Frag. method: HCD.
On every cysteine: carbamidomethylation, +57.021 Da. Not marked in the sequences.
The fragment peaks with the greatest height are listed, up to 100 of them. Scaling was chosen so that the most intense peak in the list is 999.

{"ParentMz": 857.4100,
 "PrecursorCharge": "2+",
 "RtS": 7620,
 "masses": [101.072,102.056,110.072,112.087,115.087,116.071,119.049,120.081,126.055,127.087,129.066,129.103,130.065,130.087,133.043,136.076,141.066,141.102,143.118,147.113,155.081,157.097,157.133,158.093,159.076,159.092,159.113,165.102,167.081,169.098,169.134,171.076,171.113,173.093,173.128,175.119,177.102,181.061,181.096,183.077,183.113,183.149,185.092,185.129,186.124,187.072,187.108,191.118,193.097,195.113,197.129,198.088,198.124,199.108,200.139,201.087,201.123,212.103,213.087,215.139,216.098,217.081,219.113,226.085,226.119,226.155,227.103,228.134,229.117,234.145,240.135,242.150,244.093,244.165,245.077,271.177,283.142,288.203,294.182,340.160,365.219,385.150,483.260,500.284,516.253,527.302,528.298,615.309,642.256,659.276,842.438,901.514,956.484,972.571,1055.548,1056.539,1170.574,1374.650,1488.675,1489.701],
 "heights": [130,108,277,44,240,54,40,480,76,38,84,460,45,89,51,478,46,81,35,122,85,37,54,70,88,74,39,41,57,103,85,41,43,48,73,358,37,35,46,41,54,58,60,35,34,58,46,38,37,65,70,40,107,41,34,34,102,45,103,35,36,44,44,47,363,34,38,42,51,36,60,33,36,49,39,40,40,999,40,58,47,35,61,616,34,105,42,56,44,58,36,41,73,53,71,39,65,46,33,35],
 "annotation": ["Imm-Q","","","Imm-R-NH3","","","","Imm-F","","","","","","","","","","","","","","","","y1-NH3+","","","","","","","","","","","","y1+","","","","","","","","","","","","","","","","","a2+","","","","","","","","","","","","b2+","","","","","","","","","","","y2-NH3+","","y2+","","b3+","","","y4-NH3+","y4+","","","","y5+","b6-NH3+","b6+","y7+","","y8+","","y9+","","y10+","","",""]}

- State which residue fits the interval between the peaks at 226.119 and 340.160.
  The gap comes to 114.041. The residue that fits is asparagine (N), residue mass 114.043.

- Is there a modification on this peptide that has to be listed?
  No modifications to list.

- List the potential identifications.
  PQNGFDVNNLDPDLR (confidence 0.99)

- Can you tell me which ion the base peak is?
  The peak at m/z 288.203 is assigned to y2+, which represents the last 2 residues (LR), charge 1+.